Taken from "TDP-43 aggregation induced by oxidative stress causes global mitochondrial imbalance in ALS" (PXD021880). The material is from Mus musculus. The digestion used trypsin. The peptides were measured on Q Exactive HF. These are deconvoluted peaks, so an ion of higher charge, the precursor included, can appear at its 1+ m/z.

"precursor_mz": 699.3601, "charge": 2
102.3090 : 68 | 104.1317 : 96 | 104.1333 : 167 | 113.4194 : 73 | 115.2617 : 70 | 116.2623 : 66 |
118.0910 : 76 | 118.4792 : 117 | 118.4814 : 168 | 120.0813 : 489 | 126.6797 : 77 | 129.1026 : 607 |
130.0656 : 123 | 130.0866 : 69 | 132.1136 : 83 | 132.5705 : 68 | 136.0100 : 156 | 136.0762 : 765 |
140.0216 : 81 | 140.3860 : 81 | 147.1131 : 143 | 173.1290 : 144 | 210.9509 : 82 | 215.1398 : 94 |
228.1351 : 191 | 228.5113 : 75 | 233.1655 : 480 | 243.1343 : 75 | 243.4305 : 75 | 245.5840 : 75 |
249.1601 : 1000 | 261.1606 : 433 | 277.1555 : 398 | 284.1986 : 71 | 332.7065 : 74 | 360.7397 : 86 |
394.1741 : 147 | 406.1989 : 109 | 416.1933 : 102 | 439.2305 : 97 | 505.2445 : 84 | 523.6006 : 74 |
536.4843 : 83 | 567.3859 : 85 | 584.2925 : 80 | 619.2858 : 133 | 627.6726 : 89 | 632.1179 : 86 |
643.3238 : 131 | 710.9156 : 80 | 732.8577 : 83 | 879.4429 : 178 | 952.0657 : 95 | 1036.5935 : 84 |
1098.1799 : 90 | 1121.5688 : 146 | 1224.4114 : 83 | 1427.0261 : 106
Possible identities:
1) YIELFLNSC(pam)PK, favoured, 70%
2) none of these, outside chance, 30%
Precursor neutral mass: 1396.706 Da
Peak identities:
- imm(F), 120.0813
- y1-H2O, 129.1026
- y1-NH3, 130.0866
- imm(Y), 136.0762
- y1, 147.1131
- a2, 249.1601
- b2, 277.1555
- b3, 406.1989
- y4, 505.2445
- y5, 619.2858
- y7, 879.4429
- y9, 1121.5688